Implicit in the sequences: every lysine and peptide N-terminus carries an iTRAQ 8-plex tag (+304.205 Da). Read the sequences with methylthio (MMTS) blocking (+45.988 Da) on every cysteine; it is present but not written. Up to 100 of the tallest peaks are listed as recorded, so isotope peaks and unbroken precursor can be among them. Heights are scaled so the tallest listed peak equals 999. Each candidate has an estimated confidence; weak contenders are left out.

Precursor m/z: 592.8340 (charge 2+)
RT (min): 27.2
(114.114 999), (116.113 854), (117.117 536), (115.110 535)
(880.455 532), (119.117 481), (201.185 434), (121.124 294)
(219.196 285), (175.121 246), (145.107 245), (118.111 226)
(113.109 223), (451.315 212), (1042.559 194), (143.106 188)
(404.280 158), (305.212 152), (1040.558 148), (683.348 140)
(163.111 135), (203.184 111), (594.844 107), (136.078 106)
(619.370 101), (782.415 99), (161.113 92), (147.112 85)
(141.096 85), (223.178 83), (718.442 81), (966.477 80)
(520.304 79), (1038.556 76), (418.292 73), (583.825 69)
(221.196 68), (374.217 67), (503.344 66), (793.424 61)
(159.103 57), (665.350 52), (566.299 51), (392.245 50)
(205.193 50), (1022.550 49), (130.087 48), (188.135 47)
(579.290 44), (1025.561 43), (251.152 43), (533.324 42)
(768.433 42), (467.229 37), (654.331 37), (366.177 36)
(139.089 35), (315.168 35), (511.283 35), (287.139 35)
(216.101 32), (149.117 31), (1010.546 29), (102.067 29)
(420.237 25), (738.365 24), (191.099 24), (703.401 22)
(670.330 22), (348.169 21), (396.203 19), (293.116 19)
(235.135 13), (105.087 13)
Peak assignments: 175.121 is y(1) +R, 467.229 is y(3) +YE, 566.299 is y(4) +V, 665.350 is y(5) +V, 793.424 is y(6) +Q, 392.245 is b(1) +S, 520.304 is b(2) +Q, 619.370 is b(3) +V, 718.442 is b(4) +V, 1010.546 is b(6) +YE, 287.139 is y(2)-NH3, 583.825 is precursor-H2O^2+, 136.078 is immonium Y, 305.212 is tag ion, 113.109 is reporter ion, 114.114 is reporter ion, 115.110 is reporter ion, 116.113 is reporter ion, 117.117 is reporter ion, 118.111 is reporter ion, 119.117 is reporter ion
Sequence: SQVVYER
Conf.: 0.99
Modified residues: only the fixed ones; Mass error: +2.6 ppm; Intensity explained: 50%; Bond coverage: 5 of 6; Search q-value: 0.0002; Precursor neutral mass: 1183.653 Da; Residues the ladder does not order: Y5-E6

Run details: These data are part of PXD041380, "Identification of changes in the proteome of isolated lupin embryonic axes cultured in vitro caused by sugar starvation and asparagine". Species listed for the study: Lupinus albus and Lupinus mutabilis. Sample conditions: material: embryonic axes; time: 96 h in vitro culture; medium: Heller medium. Protease used: trypsin. The spectra were recorded on Q Exactive.